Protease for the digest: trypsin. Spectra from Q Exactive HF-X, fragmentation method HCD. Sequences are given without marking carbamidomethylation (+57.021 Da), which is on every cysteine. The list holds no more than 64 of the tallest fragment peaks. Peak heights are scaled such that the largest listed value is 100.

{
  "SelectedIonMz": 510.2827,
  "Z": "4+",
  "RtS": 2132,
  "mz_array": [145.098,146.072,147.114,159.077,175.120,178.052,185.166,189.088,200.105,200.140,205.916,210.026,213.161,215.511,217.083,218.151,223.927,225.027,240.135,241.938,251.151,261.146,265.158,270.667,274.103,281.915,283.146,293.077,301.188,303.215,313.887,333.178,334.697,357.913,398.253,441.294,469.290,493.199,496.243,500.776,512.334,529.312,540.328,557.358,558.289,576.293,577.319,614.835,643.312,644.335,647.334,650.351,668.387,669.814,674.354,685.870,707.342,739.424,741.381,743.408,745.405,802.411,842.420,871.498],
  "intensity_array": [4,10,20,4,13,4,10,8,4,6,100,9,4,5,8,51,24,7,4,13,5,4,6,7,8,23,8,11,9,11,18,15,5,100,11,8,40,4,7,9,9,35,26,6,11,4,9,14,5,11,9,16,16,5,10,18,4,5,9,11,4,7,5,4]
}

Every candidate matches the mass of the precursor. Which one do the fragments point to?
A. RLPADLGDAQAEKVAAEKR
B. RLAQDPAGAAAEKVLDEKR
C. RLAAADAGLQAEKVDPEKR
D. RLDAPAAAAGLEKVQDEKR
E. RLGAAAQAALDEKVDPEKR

Option E: RLGAAAQAALDEKVDPEKR. Count the b and y ions that match: 3 for A, 4 for B, 8 for C, 3 for D and 19 for E.

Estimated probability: 0.99
Explained peaks: 469.290 b5, 529.312 y4, 540.328 b6, 685.870 y12++, 650.351 y11++, 668.387 b7, 614.835 y10++, 175.120 y1, 644.335 y5, 398.253 b4, 303.215 y2, 743.408 y6, 558.289 y9++, 512.334 a6, 500.776 y8++, 741.381 y13-NH3++, 441.294 a5, 270.667 b6++, 265.158 y4++, 334.697 b7++, 739.424 b8, 200.105 internal GAA, 871.498 y7